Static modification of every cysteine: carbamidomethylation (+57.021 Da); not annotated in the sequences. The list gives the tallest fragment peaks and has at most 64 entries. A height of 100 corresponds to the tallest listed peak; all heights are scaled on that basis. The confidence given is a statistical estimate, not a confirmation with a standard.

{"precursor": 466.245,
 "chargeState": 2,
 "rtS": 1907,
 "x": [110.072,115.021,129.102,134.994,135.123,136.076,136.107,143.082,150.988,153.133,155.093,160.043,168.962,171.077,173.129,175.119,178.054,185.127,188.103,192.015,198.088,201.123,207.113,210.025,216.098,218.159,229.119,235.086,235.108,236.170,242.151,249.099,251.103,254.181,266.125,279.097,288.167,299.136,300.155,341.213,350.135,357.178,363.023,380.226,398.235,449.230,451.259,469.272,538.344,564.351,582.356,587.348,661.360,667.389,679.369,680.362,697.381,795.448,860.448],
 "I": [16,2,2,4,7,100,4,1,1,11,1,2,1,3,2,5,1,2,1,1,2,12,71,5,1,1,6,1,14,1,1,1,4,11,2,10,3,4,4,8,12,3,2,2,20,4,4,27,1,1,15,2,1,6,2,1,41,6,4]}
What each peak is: 153.13 is y1 +K[Label:13C(6)] | 254.18 is y2 +T | 341.21 is y3 +S | 398.24 is y4 +G | 469.27 is y5 +A | 582.36 is y6 +I | 697.38 is y7 +D | 860.45 is y8 +Y | 235.11 is b2 +AY | 350.14 is b3 +D | 135.12 is y1-H2O | 136.11 is y1-NH3 | 236.17 is y2-H2O | 380.23 is y4-H2O | 451.26 is y5-H2O | 564.35 is y6-H2O | 679.37 is y7-H2O | 680.36 is y7-NH3 | 207.11 is a2 | 185.13 is int(IA) | 198.09 is int(AGS-H2O) | 201.12 is int(DI-CO) | 216.10 is int(AGS) | 229.12 is int(DI) | 242.15 is int(IAG) | 251.10 is int(YD-CO) | 279.10 is int(YD) | 300.16 is int(DIA) | 357.18 is int(DIAG) | 136.08 is Y immonium
Call: AYDIAGSTK[Label:13C(6)] (confident, 99%)
Modifications: a heavy SILAC label on K9 | Molecular formula: C34[13C]6H64N10O15 | Calculated monoisotopic mass: 930.4754 Da | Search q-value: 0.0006 | Protein's organism: Mus musculus | Residues the ladder does not order: none

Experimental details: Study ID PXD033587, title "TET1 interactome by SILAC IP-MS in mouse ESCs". Origin (species): Mus musculus. Conditions of this sample: material: embryonic stem cells; silac mix: Tet1 FLAG IP (light) vs empty vector IP (heavy). Proteins were subjected to digestion with trypsin. Mass spectrometer LTQ Orbitrap Velos, fragmentation HCD.